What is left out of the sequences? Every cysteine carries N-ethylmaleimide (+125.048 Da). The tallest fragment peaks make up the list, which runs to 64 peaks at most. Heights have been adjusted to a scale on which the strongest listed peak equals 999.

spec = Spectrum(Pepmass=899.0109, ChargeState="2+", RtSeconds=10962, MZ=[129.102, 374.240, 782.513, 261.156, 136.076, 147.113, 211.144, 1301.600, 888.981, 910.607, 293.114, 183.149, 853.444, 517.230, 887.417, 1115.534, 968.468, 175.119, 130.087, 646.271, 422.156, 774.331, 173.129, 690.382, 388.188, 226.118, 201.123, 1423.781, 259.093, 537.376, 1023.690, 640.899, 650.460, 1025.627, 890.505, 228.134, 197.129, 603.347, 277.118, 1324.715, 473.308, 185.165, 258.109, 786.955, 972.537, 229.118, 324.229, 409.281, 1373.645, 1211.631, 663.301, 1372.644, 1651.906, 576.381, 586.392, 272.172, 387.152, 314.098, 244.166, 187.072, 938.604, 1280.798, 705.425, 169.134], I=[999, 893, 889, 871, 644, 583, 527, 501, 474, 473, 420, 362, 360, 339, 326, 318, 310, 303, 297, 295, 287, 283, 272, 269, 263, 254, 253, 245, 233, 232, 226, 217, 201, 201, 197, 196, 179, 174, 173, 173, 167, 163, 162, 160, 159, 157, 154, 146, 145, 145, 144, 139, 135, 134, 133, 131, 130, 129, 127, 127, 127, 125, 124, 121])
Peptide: [Gln->pyro-Glu]-QIYEEQLKPVLVLNK (confidence 99%)
Error: -0.6 ppm
Intensity explained: 61%
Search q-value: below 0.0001
Observed mass: 1796.007 Da
Interpreted peaks: 129.102 [y1-H2O+]; 130.087 [y1-NH3+]; 136.076 [imm(Y)]; 147.113 [y1+]; 197.129 [a2+]; 228.134 [LN internal]; 258.109 [EQ internal]; 259.093 [EE internal]; 261.156 [y2+]; 293.114 [YE internal]; 374.240 [y3+]; 387.152 [EEQ internal]; 388.188 [b3+]; 409.281 [PVLV internal]; 422.156 [YEE internal]; 473.308 [y4+]; 517.230 [b4+]; 576.381 [y10++]; 586.392 [y5+]; 640.899 [y11++]; 646.271 [b5+]; 705.425 [y12++]; 774.331 [b6+]; 782.513 [y7+]; 786.955 [y13++]; 887.417 [b7+]; 890.505 [precursor-NH3++]; 910.607 [y8+]; 1023.690 [y9+]; 1211.631 [b10+]; 1280.798 [y11+]; 1324.715 [b11+]; 1423.781 [b12+]

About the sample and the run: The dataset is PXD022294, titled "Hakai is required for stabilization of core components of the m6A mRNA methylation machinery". The sample was prepared from Drosophila melanogaster. The sample: strain: S2R+; material: cells; genotype: control knockdown (lacZ dsRNA). The proteins had been digested by trypsin. Instrument: Q Exactive Plus; fragmentation: HCD.